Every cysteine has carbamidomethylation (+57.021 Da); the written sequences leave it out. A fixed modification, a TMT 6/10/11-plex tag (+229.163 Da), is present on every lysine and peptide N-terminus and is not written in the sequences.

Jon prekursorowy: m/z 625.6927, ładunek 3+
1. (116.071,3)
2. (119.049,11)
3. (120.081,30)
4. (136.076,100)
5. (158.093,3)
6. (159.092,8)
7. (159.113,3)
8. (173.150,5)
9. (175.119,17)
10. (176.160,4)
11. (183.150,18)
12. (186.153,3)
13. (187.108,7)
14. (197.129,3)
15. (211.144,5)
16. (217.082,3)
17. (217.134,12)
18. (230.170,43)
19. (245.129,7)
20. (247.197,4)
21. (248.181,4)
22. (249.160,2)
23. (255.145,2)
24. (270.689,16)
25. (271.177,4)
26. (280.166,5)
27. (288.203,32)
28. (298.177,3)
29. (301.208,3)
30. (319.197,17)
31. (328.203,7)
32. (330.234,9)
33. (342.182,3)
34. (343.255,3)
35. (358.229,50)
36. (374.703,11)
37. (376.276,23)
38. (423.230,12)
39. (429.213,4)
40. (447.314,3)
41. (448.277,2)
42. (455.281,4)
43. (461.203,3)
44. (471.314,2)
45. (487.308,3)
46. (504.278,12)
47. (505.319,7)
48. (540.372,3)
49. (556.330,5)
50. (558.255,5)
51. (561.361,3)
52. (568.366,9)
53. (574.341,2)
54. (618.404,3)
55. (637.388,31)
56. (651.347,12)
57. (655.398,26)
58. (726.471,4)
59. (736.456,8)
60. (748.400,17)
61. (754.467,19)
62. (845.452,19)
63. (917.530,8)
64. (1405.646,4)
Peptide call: QPISVYIPPFSEIR (prob. 99%)
Elemental formula: C86[13C]4H140N19[15N]O23
Monoisotopic mass: 1874.0505 Da
Share of listed intensity explained: 79%
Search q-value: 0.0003
Order not fixed by the main ion series: S11-E12
Assignments:
1. (116.071,3) "unknown"
2. (119.049,11) "unknown"
3. (120.081,30) "Imm-F"
4. (136.076,100) "Imm-Y"
5. (158.093,3) "y1-NH3"
6. (159.092,8) "unknown"
7. (159.113,3) "int. SV-CO"
8. (173.150,5) "unknown"
9. (175.119,17) "y1"
10. (176.160,4) "unknown"
11. (183.150,18) "int. PI-CO"
12. (186.153,3) "unknown"
13. (187.108,7) "int. SV"
14. (197.129,3) "unknown"
15. (211.144,5) "int. PI"
16. (217.082,3) "int. SE"
17. (217.134,12) "int. PF-CO"
18. (230.170,43) "whole tag"
19. (245.129,7) "int. PF"
20. (247.197,4) "unknown"
21. (248.181,4) "unknown"
22. (249.160,2) "unknown"
23. (255.145,2) "unknown"
24. (270.689,16) "unknown"
25. (271.177,4) "y2-NH3"
26. (280.166,5) "int. PIS-H2O"
27. (288.203,32) "y2"
28. (298.177,3) "int. PIS"
29. (301.208,3) "unknown"
30. (319.197,17) "unknown"
31. (328.203,7) "unknown"
32. (330.234,9) "a1"
33. (342.182,3) "int. PPF"
34. (343.255,3) "unknown"
35. (358.229,50) "b1"
36. (374.703,11) "y6++"
37. (376.276,23) "unknown"
38. (423.230,12) "y7++"
39. (429.213,4) "int. PPFS"
40. (447.314,3) "unknown"
41. (448.277,2) "unknown"
42. (455.281,4) "b2"
43. (461.203,3) "int. PFSE"
44. (471.314,2) "unknown"
45. (487.308,3) "unknown"
46. (504.278,12) "y4"
47. (505.319,7) "unknown"
48. (540.372,3) "a3"
49. (556.330,5) "unknown"
50. (558.255,5) "int. PPFSE"
51. (561.361,3) "unknown"
52. (568.366,9) "b3"
53. (574.341,2) "unknown"
54. (618.404,3) "unknown"
55. (637.388,31) "b4-H2O"
56. (651.347,12) "y5"
57. (655.398,26) "b4"
58. (726.471,4) "a5"
59. (736.456,8) "b5-H2O"
60. (748.400,17) "y6"
61. (754.467,19) "b5"
62. (845.452,19) "y7"
63. (917.530,8) "b6"
64. (1405.646,4) "unknown"

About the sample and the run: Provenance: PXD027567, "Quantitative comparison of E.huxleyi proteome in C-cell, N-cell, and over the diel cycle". The material is from Emiliania huxleyi. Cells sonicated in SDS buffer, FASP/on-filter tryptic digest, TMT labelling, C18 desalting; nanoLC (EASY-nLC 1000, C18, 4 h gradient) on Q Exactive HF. The peptides result from digestion with trypsin. Fragmentation: HCD; instrument: Q Exactive HF.